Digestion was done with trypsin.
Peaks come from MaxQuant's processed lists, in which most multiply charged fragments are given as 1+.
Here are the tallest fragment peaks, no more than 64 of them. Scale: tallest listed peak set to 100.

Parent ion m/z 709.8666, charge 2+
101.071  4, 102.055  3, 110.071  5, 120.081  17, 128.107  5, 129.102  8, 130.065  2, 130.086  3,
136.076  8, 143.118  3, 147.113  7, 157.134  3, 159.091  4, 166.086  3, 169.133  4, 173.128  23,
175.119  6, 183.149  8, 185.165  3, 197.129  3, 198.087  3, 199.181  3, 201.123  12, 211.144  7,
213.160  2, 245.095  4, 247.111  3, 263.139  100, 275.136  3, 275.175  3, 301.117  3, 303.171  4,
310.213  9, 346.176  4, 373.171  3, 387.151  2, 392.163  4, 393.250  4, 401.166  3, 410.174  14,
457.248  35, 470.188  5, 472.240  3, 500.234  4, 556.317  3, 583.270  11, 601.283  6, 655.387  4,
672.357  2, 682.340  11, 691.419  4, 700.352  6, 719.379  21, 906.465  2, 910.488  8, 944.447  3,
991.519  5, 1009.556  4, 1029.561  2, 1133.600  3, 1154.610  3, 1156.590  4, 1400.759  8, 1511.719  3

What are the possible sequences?
TVGDDIVPLVM(ox)PF
Est. probability: 99%

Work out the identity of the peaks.
166.09,y(1)
263.14,y(2)
410.17,y(3)
719.38,y(6)
201.12,b(2)
373.17,b(4)
601.28,b(6)
700.35,b(7)
910.49,b(9)
1009.56,b(10)
1156.59,b(11)
346.18,y(3)-CH4SO
392.16,y(3)-H2O
1154.61,y(11)-CH4SO
470.19,b(5)-H2O
583.27,b(6)-H2O
682.34,b(7)-H2O
173.13,a(2)
672.36,a(7)
169.13,int(VP-CO)
183.15,int(PL-CO)
185.17,int(IV-CO)
197.13,int(VP)
211.14,int(PL)
213.16,int(IV)
245.10,int(M(ox)P)
247.11,int(VM(ox))
310.21,int(IVP)
387.15,int(VGDD)
401.17,int(GDDI)
457.25,int(PLVM(ox))
120.08,imm F

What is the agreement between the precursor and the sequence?
The error is +1.7 ppm relative to the theoretical m/z of 709.8654.

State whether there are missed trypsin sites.
No, none.

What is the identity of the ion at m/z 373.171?
The peak at m/z 373.171 is b(4): the first 4 residues (TVGD), charge 1+.

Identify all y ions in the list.
y1, y2, y3 and y6.